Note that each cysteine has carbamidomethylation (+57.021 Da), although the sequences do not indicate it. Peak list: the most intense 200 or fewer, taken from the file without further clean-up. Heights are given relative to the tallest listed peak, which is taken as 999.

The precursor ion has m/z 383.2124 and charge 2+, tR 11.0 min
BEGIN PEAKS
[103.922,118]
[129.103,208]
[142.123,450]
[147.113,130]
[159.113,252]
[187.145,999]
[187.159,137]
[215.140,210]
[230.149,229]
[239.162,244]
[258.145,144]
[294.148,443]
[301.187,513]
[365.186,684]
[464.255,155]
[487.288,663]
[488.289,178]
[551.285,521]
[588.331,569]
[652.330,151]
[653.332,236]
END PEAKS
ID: ITSVAM(+15.99)K
Match probability: 99%
Monoisotopic mass: 764.4102 Da
Mass error: +0.0 ppm
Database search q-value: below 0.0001
Precursor neutral mass: 764.410 Da
Residues whose order the peaks leave open: none
Fragment annotation: 129.103 [y1-H2O], 147.113 [y1], 187.145 [a2], 215.140 [b2], 230.149 [y2-CH4SO], 258.145 [internal-SVA], 294.148 [y2], 301.187 [y3-CH4SO], 365.186 [y3], 464.255 [y4], 487.288 [y5-CH4SO], 488.289 [y5-CH4SO+i], 551.285 [y5], 588.331 [y6-CH4SO], 652.330 [y6]

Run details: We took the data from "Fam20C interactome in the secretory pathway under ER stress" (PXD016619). Organism: Homo sapiens. Conditions of this sample: strain: HepG2; material: cells; genotype: FLAG-tagged Fam20C overexpression; extract: anti-FLAG immunoprecipitation, in-gel digest. The digest was prepared with trypsin. Spectra were acquired by HCD fragmentation; the instrument was Q Exactive.